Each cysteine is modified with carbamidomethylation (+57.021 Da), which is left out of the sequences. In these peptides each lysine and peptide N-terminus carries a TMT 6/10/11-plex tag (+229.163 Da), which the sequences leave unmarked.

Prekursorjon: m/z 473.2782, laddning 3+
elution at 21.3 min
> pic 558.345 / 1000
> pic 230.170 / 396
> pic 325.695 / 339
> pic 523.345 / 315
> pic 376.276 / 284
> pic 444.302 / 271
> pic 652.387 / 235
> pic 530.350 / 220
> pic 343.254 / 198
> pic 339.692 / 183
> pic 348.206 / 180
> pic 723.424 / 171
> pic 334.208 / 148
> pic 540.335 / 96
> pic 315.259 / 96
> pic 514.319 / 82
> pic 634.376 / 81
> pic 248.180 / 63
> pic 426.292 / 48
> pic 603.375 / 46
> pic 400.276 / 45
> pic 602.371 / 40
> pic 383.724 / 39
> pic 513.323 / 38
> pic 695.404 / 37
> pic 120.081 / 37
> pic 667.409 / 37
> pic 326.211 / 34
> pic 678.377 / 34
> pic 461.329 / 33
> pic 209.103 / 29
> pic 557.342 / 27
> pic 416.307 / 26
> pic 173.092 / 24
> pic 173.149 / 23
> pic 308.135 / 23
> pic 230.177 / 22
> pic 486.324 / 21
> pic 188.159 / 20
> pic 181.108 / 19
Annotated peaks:
376.276	y1
523.345	y2
652.387	y3
723.424	y4
343.254	b1
444.302	b2
558.345	b3
695.404	b4
348.206	b4 2+
383.724	b5 2+
634.376	y3-H2O
426.292	b2-H2O
540.335	b3-H2O
678.377	b4-NH3
339.692	b4-NH3 2+
315.259	a1
416.307	a2
530.350	a3
667.409	a4
181.108	int HA-CO
209.103	int HA
120.081	imm(F)
230.170	whole tag
Proposed sequence: LTNHAEFK - 0.99
Chemical formula: C59[13C]8H106N14[15N]2O17
Calculated monoisotopic mass: 1416.8131 Da
Precursor error: -0.2 ppm
Backbone bonds with an ion: 7 of 7
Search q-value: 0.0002
Measured neutral mass: 1416.813 Da
Order taken from the database: none

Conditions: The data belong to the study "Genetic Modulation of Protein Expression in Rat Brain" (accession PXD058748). Source organism: Rattus norvegicus. Sample details: material: whole brain. The peptides come from proteins digested with trypsin. Setup: Orbitrap Fusion, HCD.